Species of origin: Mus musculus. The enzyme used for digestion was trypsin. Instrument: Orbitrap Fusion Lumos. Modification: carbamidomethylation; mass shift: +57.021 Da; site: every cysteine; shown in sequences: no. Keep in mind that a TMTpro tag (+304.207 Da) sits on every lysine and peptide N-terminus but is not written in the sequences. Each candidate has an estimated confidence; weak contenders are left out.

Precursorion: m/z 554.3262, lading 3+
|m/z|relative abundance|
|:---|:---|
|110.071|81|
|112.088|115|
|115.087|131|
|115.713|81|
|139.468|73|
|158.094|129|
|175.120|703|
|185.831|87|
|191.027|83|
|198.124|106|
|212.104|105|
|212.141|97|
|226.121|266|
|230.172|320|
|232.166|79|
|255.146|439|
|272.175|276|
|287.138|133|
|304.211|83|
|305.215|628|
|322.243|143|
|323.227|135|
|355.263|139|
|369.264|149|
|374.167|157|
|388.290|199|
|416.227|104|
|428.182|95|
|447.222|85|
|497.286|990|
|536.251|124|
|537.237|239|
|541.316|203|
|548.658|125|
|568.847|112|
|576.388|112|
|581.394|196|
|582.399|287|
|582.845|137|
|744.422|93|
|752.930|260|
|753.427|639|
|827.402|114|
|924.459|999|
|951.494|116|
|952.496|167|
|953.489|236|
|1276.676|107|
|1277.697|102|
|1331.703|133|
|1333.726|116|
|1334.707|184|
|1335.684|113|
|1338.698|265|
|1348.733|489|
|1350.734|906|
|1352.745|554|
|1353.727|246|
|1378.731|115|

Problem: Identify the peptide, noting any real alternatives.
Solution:
- KPNSEPQPR (95%)

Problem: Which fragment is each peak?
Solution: y8 = 924.459, y4 = 497.286, y1 = 175.120, intact tag = 305.215, y2-NH3 = 255.146, y2 = 272.175, b1 2+ = 369.264, b5 2+ = 582.845, y1-NH3 = 158.094, precursor-NH3 3+ = 548.658, immonium R-NH3 = 112.088, y7 = 827.402, PNSE internal = 428.182

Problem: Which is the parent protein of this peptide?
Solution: Receptor-type tyrosine-protein phosphatase N2 (Ptprn2, P80560), residues 446 to 454.

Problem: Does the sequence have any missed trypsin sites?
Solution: Zero.